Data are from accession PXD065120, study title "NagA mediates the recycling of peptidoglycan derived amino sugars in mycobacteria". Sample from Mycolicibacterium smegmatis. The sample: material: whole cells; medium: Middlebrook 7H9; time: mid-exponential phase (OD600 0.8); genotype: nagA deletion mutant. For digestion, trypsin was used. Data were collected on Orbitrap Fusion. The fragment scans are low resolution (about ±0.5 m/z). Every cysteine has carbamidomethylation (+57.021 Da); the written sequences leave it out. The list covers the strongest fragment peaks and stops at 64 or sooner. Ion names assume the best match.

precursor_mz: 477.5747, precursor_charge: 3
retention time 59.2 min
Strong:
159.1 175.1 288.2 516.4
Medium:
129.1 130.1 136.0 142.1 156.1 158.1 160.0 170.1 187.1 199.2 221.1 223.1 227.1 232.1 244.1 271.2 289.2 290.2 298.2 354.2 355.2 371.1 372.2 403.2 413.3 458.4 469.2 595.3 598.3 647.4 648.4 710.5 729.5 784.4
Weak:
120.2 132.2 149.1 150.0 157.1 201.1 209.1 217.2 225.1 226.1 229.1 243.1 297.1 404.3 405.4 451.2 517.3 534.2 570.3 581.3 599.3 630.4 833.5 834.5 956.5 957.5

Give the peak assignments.
y1-NH3 = 158.1, immonium W = 159.1, y1 = 175.1, b2 = 243.1, y2 = 288.2, b3-H2O = 354.2, b3-NH3 = 355.2, b3 = 372.2, y3 = 403.2, y3 isotope = 404.3, b4-H2O = 451.2, b7^2+ = 458.4, b4 = 469.2, y4 = 516.4, y4 isotope = 517.3, b5 = 598.3, b5 isotope = 599.3, y5 = 647.4, y5 isotope = 648.4, b6 = 784.4, y6 = 833.5

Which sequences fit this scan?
{"KNEPEWMLDIR": "99%"}

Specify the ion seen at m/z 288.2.
m/z 288.2 represents y2, namely the last 2 residues (IR), charge 1+.

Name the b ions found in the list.
b2, b3, b4, b5, b6 and b7.

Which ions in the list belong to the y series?
y1, y2, y3, y4, y5 and y6.

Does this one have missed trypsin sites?
The enzyme failed to cut after K1, giving a count of 1.